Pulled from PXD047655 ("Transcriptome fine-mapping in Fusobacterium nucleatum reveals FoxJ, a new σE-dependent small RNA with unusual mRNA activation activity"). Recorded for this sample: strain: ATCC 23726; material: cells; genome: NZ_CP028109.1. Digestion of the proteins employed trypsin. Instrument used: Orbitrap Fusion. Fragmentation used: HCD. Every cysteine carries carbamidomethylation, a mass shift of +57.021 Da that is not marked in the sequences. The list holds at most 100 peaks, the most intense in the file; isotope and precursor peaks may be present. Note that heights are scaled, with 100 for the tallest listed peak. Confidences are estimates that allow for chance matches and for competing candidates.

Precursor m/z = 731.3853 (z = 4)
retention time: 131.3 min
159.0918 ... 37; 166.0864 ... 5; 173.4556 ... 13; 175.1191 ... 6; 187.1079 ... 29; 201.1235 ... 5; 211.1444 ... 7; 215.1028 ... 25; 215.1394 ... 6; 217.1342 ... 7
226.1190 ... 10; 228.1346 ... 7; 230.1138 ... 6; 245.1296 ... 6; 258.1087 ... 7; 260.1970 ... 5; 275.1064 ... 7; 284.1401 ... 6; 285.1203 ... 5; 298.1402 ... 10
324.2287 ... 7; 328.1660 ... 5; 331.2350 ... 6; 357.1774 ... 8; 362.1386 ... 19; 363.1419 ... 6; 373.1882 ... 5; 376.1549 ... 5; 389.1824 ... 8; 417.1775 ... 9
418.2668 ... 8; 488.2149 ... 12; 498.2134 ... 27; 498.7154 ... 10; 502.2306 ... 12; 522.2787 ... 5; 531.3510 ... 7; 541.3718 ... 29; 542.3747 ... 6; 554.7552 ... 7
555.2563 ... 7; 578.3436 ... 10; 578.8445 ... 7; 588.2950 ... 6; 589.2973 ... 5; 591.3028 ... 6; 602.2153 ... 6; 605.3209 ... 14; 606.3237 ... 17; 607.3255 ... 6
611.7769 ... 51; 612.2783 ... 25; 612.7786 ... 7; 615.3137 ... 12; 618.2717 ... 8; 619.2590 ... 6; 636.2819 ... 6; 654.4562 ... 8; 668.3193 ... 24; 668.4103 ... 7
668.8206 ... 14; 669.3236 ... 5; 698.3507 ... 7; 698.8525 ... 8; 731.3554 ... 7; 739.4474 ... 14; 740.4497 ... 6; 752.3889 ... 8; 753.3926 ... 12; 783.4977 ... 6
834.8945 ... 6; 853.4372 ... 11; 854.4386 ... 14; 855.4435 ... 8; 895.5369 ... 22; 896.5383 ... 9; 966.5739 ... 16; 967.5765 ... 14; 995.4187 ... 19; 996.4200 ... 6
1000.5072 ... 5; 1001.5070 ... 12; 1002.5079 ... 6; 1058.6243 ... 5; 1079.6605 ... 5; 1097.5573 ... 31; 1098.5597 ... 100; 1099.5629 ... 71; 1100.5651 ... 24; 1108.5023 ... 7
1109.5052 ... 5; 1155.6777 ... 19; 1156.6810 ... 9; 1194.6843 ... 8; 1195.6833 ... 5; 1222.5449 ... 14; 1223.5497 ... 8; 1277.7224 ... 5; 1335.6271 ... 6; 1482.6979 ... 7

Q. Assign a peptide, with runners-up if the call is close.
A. RHEVQDDDINLFWVPGAFEIPLIAK - near certain

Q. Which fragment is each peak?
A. 331.2350 -> y3, 541.3718 -> y5, 654.4562 -> y6, 783.4977 -> y7, 1058.6243 -> y10, 1155.6777 -> y11, 578.3436 -> y11^2+, 522.2787 -> b4, 995.4187 -> b8, 498.2134 -> b8^2+, 1108.5023 -> b9, 554.7552 -> b9^2+, 1222.5449 -> b10, 611.7769 -> b10^2+, 1335.6271 -> b11, 668.3193 -> b11^2+, 1482.6979 -> b12, 834.8945 -> b13^2+, 201.1235 -> y2-17, 226.1190 -> int. PGA, 324.2287 -> int. IPL, 357.1774 -> int. EVQ, 373.1882 -> int. PGAF, 502.2306 -> int. PGAFE, 615.3137 -> int. PGAFEI, 159.0918 -> W immonium, 498.7154 -> b8^2+ M+1, 542.3747 -> y5 M+1, 555.2563 -> b9^2+ M+1, 578.8445 -> y11^2+ M+1, 612.2783 -> b10^2+ M+1, 612.7786 -> b10^2+ M+2, 668.8206 -> b11^2+ M+1, 669.3236 -> b11^2+ M+2, 996.4200 -> b8 M+1, 1109.5052 -> b9 M+1, 1156.6810 -> y11 M+1, 1223.5497 -> b10 M+1
Likely co-fragmented peptide: DVM(+15.99)PFTFPWFR, charge 2, m/z 729.85; its peaks: 175.1191 -> y1, 215.1028 -> b2, 362.1386 -> b3, 605.3209 -> y4, 752.3889 -> y5, 853.4372 -> y6, 1000.5072 -> y7, 1097.5573 -> y8